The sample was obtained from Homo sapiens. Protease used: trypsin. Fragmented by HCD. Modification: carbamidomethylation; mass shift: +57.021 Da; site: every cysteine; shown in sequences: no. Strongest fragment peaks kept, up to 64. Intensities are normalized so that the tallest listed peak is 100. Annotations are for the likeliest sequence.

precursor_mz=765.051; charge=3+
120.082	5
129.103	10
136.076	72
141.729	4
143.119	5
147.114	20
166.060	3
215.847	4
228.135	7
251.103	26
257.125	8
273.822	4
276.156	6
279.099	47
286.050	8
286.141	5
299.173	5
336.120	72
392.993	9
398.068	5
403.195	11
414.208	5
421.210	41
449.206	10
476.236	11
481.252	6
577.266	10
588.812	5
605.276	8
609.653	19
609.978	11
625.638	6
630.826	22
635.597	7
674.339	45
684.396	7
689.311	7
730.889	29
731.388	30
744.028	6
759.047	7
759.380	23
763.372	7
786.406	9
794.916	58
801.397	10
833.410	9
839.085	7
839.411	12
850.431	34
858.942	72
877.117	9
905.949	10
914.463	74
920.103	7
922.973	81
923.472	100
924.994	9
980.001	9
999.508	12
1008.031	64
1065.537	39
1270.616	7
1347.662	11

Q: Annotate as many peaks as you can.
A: y10++ (630.83) | y11 +S (1347.66) | y11++ (674.34) | y12++ +L (730.89) | y13++ +Q (794.92) | y14++ +Q (858.94) | y15++ +Q (922.97) | y17++ +GL (1008.03) | y18++ +D (1065.54) | b2 +YD (279.10) | b3 +G (336.12) | b4 +L (449.21) | b5 +Q (577.27) | y13-NH3++ (786.41) | y14-NH3++ (850.43) | y15-NH3++ (914.46) | y17-NH3++ (999.51) | a2 (251.10) | a4 (421.21) | parent-H2O+++ (759.05) | parent-NH3+++ (759.38) | internal QQ (257.13) | internal DGL (286.14) | internal GLQ (299.17) | Y immonium (136.08) | y12++ isotope (731.39) | y15++ isotope (923.47)

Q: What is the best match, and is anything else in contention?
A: YDGLQQQLSSVERELEN[+0.9840]KR
Conf.: 0.99

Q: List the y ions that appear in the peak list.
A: y10, y11, y12, y13, y14, y15, y17 and y18.

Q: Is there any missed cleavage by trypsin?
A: 2, after R13 and K18.